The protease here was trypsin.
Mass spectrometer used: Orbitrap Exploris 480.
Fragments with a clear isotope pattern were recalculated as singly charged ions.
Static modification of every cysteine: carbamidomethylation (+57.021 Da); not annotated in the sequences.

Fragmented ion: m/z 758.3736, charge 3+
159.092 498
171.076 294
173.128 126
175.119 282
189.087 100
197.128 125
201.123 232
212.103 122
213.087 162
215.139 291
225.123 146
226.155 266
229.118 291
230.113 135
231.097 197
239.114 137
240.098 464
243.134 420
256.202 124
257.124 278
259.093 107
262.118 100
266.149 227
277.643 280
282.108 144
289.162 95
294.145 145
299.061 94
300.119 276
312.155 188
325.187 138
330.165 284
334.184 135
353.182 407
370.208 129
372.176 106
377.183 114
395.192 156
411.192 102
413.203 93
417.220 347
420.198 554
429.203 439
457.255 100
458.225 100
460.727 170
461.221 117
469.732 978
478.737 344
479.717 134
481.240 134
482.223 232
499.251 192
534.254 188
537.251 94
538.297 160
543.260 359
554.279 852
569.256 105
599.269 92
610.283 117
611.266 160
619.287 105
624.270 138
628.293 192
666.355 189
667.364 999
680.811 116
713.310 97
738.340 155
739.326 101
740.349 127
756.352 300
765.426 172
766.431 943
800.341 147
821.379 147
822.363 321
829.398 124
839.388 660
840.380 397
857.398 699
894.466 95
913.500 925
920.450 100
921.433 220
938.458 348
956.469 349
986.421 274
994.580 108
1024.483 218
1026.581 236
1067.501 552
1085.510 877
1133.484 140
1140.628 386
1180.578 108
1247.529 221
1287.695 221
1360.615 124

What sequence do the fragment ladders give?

Precursor at m/z 758.3736 and 3+, hence neutral mass 2272.099 Da.

y series, reading in from the C-terminus, initial value water plus a proton (19.018):
y1 175.119: +156.101 = R
y2 289.162: +114.043 = N
y3 417.220: +128.058 = Q
y4 554.279: +137.059 = H
y5 667.364: +113.085 = L/I
y6 766.431: +99.067 = V
y7 913.500: +147.069 = F
y8 1026.581: +113.081 = L/I
y9 1140.628: +114.047 = N
y10 1287.695: +147.067 = F
Last y ion to whole peptide (MH+): 985.41 = an unresolved gap

Here is the b series, read from the N-terminus and starting from a proton (1.007):
b2 226.155: +225.148 = a gap that fits K + P (order open)
b 599.269: +373.114 = an unresolved gap
b 713.310: +114.041 = N
b 800.341: +87.031 = S
b 986.421: +186.080 = W
b 1133.484: +147.063 = F
b 1247.529: +114.045 = N
b 1360.615: +113.086 = L/I

What the steps support is [225.148 Da][373.114 Da]NSWFNLFVLHQNR; they leave the rest open. I and L are not distinguished.

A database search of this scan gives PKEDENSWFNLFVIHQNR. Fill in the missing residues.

225.148 = PK (calculated 225.148)
373.114 = EDE (calculated 373.112)
Calculated mass 2272.103 Da; observed 2272.099 Da.

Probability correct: 99%
Peaks accounted for:
667.36	y5
766.43	y6
913.50	y7
554.28	y4
159.09	Imm-W
1140.63	y9
417.22	y3
175.12	y1
277.64	y4++
986.42	b8
226.16	b2
1026.58	y8
1247.53	b10
1287.70	y10
1024.48	y16++
800.34	b7
1133.48	b9
624.27	b10++
334.18	y5++
1360.62	b11
680.81	b11++
457.26	y7++
713.31	b6
289.16	y2
537.25	y4-NH3
599.27	b5